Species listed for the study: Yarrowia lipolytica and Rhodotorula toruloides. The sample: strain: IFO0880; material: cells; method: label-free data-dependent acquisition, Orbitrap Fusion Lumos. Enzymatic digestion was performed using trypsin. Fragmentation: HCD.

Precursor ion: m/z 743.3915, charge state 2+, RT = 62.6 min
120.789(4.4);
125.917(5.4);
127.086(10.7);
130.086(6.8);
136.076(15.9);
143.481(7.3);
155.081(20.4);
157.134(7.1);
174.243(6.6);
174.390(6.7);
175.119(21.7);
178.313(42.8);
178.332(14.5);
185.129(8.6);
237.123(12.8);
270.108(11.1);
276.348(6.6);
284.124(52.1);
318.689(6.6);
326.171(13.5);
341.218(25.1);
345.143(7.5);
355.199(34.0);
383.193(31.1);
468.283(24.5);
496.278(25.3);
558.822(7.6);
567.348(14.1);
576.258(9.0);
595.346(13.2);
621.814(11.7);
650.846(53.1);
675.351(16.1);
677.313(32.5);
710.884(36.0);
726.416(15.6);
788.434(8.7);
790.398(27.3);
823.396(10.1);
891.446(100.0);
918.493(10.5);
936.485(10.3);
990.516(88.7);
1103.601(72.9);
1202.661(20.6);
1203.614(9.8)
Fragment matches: 576.258 -> y5 | 677.313 -> y6 | 790.398 -> y7 | 891.446 -> y8 | 990.516 -> y9 | 1103.601 -> y10 | 1202.661 -> y11 | 155.081 -> b2 | 284.124 -> b3 | 383.193 -> b4 | 496.278 -> b5 | 595.346 -> b6 | 130.086 -> y1-17 | 127.086 -> a2 | 355.199 -> a4 | 468.283 -> a5 | 567.348 -> a6 | 326.171 -> int. PEV | 345.143 -> int. TQD
Best candidate: GPEVLVTLTQDEGK (confidence 0.99)
PTMs: none
Molecular formula: C64H108N16O24
Calculated monoisotopic mass: 1484.7722 Da
Intensity explained: 61%
Bonds covered: 8 of 13
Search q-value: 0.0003
Precursor neutral mass: 1484.768 Da